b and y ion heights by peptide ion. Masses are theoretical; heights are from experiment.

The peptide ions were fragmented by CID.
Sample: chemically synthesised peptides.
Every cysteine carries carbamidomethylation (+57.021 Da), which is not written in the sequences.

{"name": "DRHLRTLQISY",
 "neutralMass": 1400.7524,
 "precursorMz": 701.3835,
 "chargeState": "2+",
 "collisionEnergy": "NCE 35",
 "peaks": [[269.113, 2, "y2"], [272.135, 2, "b2"], [339.693, 1, "b5++"], [382.197, 1, "y3"], [390.217, 1, "b6++"], [409.194, 1, "b3"], [440.748, 1, "y7++"], [446.759, 2, "b7++"], [497.290, 1, "y8++"], [510.256, 2, "y4"], [510.789, 5, "b8++"], [522.278, 2, "b4"], [567.331, 4, "b9++"], [610.847, 13, "b10++"], [623.340, 1, "y5"], [643.870, 100, "y10++"], [678.379, 3, "b5"], [724.388, 1, "y6"], [779.427, 1, "b6"], [880.489, 2, "y7"], [892.511, 1, "b7"], [993.573, 2, "y8"], [1020.570, 1, "b8"], [1130.632, 11, "y9"], [1133.654, 1, "b9"]]}

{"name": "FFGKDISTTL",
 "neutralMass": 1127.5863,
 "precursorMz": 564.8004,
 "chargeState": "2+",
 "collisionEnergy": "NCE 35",
 "peaks": [[233.150, 20, "y2"], [295.144, 32, "b2"], [298.147, 1, "b5++"], [334.197, 5, "y3"], [352.166, 2, "b3"], [354.689, 1, "b6++"], [389.221, 1, "y7++"], [398.205, 1, "b7++"], [417.732, 1, "y8++"], [421.229, 17, "y4"], [448.729, 1, "b8++"], [480.261, 7, "b4"], [491.266, 5, "y9++"], [499.253, 24, "b9++"], [534.313, 7, "y5"], [595.287, 5, "b5"], [649.340, 1, "y6"], [708.372, 49, "b6"], [777.435, 5, "y7"], [795.404, 13, "b7"], [834.457, 100, "y8"], [896.451, 29, "b8"], [981.525, 5, "y9"], [997.499, 13, "b9"]]}

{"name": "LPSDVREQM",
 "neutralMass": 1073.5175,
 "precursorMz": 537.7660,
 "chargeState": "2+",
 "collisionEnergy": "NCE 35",
 "peaks": [[211.144, 5, "b2"], [278.117, 1, "y2"], [282.134, 1, "y4++"], [298.176, 1, "b3"], [331.668, 1, "y5++"], [389.182, 2, "y6++"], [399.211, 1, "b7++"], [407.159, 4, "y3"], [413.203, 5, "b4"], [432.698, 3, "y7++"], [463.241, 21, "b8++"], [481.224, 100, "y8++"], [512.271, 3, "b5"], [563.261, 6, "y4"], [662.329, 10, "y5"], [668.373, 2, "b6"], [777.356, 5, "y6"], [797.415, 3, "b7"], [864.388, 23, "y7"], [925.474, 3, "b8"], [961.441, 5, "y8"]]}

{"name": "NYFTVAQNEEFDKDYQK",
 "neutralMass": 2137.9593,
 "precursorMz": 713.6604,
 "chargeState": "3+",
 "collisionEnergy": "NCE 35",
 "peaks": [[275.171, 1, "y2"], [278.114, 6, "b2"], [341.182, 1, "y5++"], [425.182, 6, "b3"], [438.235, 1, "y3"], [472.230, 1, "y7++"], [526.230, 2, "b4"], [536.751, 1, "y8++"], [553.262, 1, "y4"], [601.272, 1, "y9++"], [625.298, 1, "b5"], [658.294, 2, "y10++"], [681.357, 1, "y5"], [696.335, 4, "b6"], [722.323, 1, "y11++"], [757.842, 24, "y12++"], [796.384, 1, "y6"], [807.376, 12, "y13++"], [824.394, 1, "b7"], [851.373, 1, "b14++"], [857.900, 36, "y14++"], [931.434, 100, "y15++"], [938.437, 1, "b8"], [943.452, 1, "y7"], [996.934, 1, "b16++"], [1012.965, 1, "y16++"], [1067.479, 1, "b9"], [1072.495, 1, "y8"], [1196.522, 1, "b10"], [1315.580, 1, "y10"], [1343.590, 1, "b11"], [1458.617, 1, "b12"]]}